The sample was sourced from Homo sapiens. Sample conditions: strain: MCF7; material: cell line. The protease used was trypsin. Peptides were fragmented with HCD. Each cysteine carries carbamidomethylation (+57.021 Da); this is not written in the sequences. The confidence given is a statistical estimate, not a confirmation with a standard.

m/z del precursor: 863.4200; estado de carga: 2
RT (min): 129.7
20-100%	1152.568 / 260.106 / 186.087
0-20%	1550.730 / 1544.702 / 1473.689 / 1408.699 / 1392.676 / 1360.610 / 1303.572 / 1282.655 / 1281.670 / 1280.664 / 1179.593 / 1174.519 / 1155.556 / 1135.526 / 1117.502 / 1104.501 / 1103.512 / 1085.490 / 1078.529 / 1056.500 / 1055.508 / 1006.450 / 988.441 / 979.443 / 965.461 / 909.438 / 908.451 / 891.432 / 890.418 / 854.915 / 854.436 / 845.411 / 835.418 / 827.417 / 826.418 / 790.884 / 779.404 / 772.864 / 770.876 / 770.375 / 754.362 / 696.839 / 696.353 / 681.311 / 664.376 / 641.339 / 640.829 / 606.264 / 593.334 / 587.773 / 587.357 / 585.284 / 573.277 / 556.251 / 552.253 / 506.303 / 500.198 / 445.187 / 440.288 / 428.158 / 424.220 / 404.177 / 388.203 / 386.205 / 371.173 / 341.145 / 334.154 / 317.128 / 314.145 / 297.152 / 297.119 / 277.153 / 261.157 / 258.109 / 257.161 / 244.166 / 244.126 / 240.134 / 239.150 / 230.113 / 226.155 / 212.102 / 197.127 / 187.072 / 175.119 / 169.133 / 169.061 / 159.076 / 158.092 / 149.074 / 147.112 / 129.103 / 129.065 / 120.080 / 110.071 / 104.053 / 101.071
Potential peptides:
  GQMQKPFEDASFALR isolated at M+1 | 0.90
Modifications: none
Formula: C76H117N21O23S
Calculated mass: 1723.8352 Da
Bonds covered: 11 of 14
Protein match: Peptidyl-prolyl cis-trans isomerase NIMA-interacting 1 (PIN1, Q13526)
Order not fixed by the main ion series: G1-Q2, F12-L14
Matched peaks:
1152.568 y10+
186.087 b2+
260.106 int QM
317.128 b3+
664.376 y6+
175.119 y1+
891.432 y8-NH3+
1281.670 y11+ M+1
1280.664 y11+
169.061 b2-NH3+
445.187 b4+
908.451 y8+
257.161 int QK
104.053 imm M
388.203 int MQK
779.404 y7+
640.829 y11++
101.071 imm Q
428.158 b4-NH3+
593.334 y5+
120.080 imm F
159.076 int AS
1408.699 y12+
770.876 y13++ M+1
770.375 y13++
1055.508 y9+
1135.526 y10-NH3+
573.277 b5+
187.072 int DA
226.155 int KP
696.353 y12-NH3++
158.092 a2+
556.251 b5-NH3+
1550.730 b14+
506.303 y4+